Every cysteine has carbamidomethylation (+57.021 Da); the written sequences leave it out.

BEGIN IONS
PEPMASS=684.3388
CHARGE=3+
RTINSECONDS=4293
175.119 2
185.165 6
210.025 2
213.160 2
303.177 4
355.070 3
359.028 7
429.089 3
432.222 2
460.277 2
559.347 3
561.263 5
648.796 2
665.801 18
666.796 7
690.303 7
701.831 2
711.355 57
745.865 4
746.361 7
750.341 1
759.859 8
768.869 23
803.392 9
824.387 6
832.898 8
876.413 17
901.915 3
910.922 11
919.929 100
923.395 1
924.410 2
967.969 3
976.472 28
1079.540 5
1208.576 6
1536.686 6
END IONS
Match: VLSSQN(deam)GREYLLEEEQR (confidence 99%)
Molecular formula: C86H139N25O33 | Calculated monoisotopic mass: 2049.9967 Da | Share of listed intensity explained: 80% | Bonds covered: 14 of 16 | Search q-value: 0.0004 | Residues the ladder does not order: G7-R8, Y10-L11
What each peak is:
* 175.12 = y1
* 185.17 = a2
* 213.16 = b2
* 303.18 = y2
* 432.22 = y3
* 561.26 = y4
* 690.30 = y5
* 711.36 = y11^2+
* 759.86 = y12-H2O^2+
* 768.87 = y12^2+
* 803.39 = y6
* 824.39 = y13-NH3^2+
* 832.90 = y13^2+
* 876.41 = y14^2+
* 910.92 = y15-H2O^2+
* 919.93 = y15^2+
* 976.47 = y16^2+
* 1079.54 = y8
* 1208.58 = y9

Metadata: Organism of origin: Chlamydomonas reinhardtii. Experimental condition: material: isolated lipid droplets; treatment: nitrogen starvation; genotype: abhd1-1 knockout. Digestion enzyme: trypsin. Source instrument: Q Exactive HF.